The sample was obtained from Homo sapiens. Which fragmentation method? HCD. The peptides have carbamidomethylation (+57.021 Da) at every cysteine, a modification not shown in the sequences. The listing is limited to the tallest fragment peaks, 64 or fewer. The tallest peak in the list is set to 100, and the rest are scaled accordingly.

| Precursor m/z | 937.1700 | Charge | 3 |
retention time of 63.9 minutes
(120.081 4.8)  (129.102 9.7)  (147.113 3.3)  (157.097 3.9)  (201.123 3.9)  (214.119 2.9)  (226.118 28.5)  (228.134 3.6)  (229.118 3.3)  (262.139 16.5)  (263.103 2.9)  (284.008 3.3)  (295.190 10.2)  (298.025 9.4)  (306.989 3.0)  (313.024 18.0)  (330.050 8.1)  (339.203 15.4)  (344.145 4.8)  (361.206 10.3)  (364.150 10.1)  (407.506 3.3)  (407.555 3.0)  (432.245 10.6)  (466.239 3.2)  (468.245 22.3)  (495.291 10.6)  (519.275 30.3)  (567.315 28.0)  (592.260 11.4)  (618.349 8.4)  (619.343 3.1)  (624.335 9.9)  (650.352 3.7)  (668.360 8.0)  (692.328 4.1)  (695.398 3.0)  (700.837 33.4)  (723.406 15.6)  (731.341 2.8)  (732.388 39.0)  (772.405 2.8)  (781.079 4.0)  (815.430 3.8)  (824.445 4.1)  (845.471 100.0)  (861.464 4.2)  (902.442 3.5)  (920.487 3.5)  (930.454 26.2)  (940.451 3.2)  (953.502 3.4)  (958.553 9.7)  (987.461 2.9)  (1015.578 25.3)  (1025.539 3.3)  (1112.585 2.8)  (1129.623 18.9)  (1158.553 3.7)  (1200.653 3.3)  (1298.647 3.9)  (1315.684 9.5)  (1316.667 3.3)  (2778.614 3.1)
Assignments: y1 at 147.11, y2 at 262.14, y3 at 361.21, y4 at 432.25, y5 at 519.28, y6 at 618.35, y7 at 732.39, y8 at 845.47, y9 at 958.55, y10 at 1015.58, y11 at 1129.62, y12 at 1200.65, y13 at 1315.68, y15²⁺ at 772.41, y1-H2O at 129.10, y11-NH3 at 1112.59, y13-NH3 at 1298.65, internal-GV at 157.10, internal-VT at 201.12, internal-NV at 214.12, internal-PQ at 226.12, internal-LN at 228.13, internal-EV at 229.12, internal-FD at 263.10, internal-PQI at 339.20, internal-DID at 344.15, internal-TFD at 364.15, internal-PQIE at 468.25, internal-PQIEV at 567.32, internal-PQIEVT at 668.36, imm F at 120.08
Proposed peptide: [+42.0106]-PRGVPQIEVTFDIDANGILNVSAVDK
Probability: 90%
Theoretical neutral mass: 2808.4658 Da
Precursor error: +8.0 ppm
Backbone bonds with an ion: 14 of 25
From protein: Heat shock cognate 71 kDa protein (HSPA8, P11142)
Species: Homo sapiens
Precursor neutral mass: 2808.488 Da